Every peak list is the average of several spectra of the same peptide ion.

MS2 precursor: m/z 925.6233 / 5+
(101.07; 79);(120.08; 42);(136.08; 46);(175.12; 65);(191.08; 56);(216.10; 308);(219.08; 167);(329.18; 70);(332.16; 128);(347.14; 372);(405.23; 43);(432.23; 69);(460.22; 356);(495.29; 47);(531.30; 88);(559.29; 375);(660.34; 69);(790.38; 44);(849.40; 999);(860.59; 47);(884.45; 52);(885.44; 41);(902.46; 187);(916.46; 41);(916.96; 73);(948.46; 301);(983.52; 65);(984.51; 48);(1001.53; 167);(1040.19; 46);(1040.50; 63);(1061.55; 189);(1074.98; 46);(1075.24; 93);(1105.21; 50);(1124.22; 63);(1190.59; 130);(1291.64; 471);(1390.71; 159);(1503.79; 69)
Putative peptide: SQLPGM[Oxidation]VEDAM[Oxidation]KGDIDLEPFVTHTMSLDEINDAFDLM[Oxidation]HEGK (confidence 0.15); alternatively SQLPGMVEDAM[Oxidation]KGDIDLEPFVTHTM[Oxidation]SLDEINDAFDLM[Oxidation]HEGK (confidence 0.15); alternatively SQLPGM[Oxidation]VEDAMKGDIDLEPFVTHTM[Oxidation]SLDEINDAFDLM[Oxidation]HEGK (confidence 0.15); alternatively SQLPGM[Oxidation]VEDAM[Oxidation]KGDIDLEPFVTHTM[Oxidation]SLDEINDAFDLMHEGK (confidence 0.10)
Annotated peaks, assuming the first: b2 = 216.10 | b3 = 329.18 | imm. Q = 101.07 | imm. F = 120.08

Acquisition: Sample: Escherichia coli. Peptide fragmentation: HCD.